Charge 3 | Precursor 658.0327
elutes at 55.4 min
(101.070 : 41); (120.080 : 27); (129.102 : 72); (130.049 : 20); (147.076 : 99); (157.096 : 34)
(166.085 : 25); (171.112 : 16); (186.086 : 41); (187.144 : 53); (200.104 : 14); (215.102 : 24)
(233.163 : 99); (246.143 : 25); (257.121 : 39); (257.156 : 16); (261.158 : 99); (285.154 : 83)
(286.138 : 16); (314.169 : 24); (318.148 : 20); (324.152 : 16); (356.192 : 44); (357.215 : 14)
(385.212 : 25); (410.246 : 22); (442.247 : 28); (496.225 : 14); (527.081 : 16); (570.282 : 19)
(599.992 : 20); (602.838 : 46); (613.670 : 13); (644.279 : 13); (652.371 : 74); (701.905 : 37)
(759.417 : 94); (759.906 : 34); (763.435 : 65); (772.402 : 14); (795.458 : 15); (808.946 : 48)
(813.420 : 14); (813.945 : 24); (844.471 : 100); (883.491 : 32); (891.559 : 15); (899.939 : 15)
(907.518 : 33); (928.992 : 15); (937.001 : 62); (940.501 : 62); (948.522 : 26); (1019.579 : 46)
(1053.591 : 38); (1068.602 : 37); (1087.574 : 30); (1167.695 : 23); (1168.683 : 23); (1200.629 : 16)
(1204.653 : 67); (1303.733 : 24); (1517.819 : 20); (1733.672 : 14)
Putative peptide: VGQAVDVVGQAGKPKTITGF [0.99]
Mods: none; Mass error: -1.3 ppm; Bonds covered: 12 of 19; From protein: 26S proteasome non-ATPase regulatory subunit 2 (PSMD2, Q13200); Position in protein: 846-865; Observed mass: 1971.076 Da; Order taken from the database: G9-Q10, A11-K13, P14-I17, T18-G19
Interpreted peaks: Q immonium 101.070 | F immonium 120.080 | a2 129.102 | b2 157.096 | y1 166.085 | internal AV 171.112 | internal GQ 186.086 | internal QA 200.104 | internal VD 215.102 | internal GQA 257.121 | a3 257.156 | b3 285.154 | internal AVD 286.138 | internal VDV 314.169 | y3 324.152 | b4 356.192 | b6 570.282 | y12^2 602.838 | y13^2 652.371 | y14^2 701.905 | y15^2 759.417 | b16-NH3^2 759.906 | y7 763.435 | y16^2 808.946 | y17^2 844.471 | y19^2 937.001 | y10 1019.579 | y12 1204.653 | y13 1303.733 | y15 1517.819

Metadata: The sample is from Homo sapiens. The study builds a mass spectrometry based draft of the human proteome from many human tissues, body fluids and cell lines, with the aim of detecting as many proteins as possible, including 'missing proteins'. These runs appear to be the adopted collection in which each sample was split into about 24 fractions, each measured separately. Peptide fragmentation: HCD.